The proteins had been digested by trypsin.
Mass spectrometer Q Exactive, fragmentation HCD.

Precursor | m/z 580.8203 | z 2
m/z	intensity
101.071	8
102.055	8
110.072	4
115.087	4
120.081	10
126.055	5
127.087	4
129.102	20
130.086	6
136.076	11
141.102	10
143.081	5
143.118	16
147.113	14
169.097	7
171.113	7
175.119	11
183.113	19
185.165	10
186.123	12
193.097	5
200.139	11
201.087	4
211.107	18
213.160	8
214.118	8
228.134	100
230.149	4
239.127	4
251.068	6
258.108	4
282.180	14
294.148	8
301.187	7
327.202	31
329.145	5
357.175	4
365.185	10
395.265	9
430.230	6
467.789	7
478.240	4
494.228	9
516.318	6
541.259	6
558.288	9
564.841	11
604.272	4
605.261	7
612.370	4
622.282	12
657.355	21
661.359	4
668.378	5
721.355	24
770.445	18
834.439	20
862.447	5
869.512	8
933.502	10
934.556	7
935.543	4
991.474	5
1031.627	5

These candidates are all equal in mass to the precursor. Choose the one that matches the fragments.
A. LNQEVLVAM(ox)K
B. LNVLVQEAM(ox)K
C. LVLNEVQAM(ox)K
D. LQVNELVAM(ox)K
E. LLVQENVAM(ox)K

Option B, LNVLVQEAM(ox)K. Matched b and y ions: 5 for A, 10 for B, 5 for C, 3 for D and 3 for E.

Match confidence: almost certain
What each peak is: 228.134 is b2; 327.202 is b3; 721.355 is y6; 657.355 is y6-64; 834.439 is y7; 129.102 is y1-18; 211.107 is b2-17; 770.445 is y7-64; 147.113 is y1; 622.282 is y5; 186.123 is int. NV-28; 200.139 is a2; 933.502 is y8; 185.165 is int. VL-28; 365.185 is y3; 558.288 is y5-64; 494.228 is y4; 214.118 is int. NV; 101.071 is immonium Q; 102.055 is immonium E; 294.148 is y2; 213.160 is int. VL; 869.512 is y8-64; 301.187 is y3-64; 605.261 is y5-17; 430.230 is y4-64; 130.086 is y1-17; 329.145 is int. QEA; 357.175 is int. VQE; 201.087 is int. EA; 258.108 is int. QE; 230.149 is y2-64; 604.272 is y5-18